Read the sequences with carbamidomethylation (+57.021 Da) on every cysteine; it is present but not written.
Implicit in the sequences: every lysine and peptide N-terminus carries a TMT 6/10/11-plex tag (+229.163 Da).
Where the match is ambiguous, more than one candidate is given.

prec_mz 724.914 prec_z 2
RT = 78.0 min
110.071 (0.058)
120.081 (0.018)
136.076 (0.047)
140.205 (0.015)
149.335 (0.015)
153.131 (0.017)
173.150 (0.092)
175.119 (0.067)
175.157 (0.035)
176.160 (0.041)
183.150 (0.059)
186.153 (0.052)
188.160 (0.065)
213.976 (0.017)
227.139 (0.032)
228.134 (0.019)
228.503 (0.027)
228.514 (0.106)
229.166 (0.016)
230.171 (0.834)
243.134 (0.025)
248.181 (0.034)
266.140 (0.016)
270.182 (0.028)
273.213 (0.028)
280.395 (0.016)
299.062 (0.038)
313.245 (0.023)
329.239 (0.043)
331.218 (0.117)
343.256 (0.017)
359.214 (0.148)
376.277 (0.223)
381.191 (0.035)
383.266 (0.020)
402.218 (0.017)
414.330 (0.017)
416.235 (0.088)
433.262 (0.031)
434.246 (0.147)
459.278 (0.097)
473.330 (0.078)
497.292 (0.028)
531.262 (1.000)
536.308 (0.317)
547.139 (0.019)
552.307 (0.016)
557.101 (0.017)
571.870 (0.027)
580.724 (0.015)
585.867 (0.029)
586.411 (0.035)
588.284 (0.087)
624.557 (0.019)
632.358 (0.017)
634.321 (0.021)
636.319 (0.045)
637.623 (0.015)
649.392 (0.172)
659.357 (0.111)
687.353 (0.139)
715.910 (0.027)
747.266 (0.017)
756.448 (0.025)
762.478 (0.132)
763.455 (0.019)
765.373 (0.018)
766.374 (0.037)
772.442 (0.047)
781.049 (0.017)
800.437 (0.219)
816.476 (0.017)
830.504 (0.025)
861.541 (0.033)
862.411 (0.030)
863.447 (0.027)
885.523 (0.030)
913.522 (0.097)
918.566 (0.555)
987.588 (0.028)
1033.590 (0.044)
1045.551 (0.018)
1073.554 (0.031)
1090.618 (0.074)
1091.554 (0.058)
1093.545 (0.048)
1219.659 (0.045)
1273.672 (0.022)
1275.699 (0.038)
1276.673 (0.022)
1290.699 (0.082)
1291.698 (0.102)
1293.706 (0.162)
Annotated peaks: 376.277 -> y1 | 536.308 -> y2 | 649.392 -> y3 | 762.478 -> y4 | 861.541 -> y5 | 918.566 -> y6 | 1033.590 -> y7 | 1090.618 -> y8 | 359.214 -> b1 | 416.235 -> b2 | 531.262 -> b3 | 588.284 -> b4 | 687.353 -> b5 | 800.437 -> b6 | 913.522 -> b7 | 1073.554 -> b8 | 331.218 -> a1 | 659.357 -> a5 | 772.442 -> a6 | 885.523 -> a7 | 1045.551 -> a8 | 715.910 -> parent-18^2 | 270.182 -> int GVL | 383.266 -> int GVLI | 230.171 -> whole tag
Best hit: EGN[Deamidated]GVLICK (0.99)
PTMs: deamidation on N3
Explained intensity: 64%
Cleavages seen: 8 of 8
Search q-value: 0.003
Protein: DNA-directed RNA polymerase II subunit RPB3 (RPB3, P16370)
Position in protein: 138-146
Taxon: Saccharomyces cerevisiae
Precursor neutral mass: 1447.813 Da
Order taken from the database: none

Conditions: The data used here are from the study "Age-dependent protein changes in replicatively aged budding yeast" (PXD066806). The sample material stems from Saccharomyces cerevisiae. Cleavage enzyme: trypsin. Analysis was carried out on Q Exactive.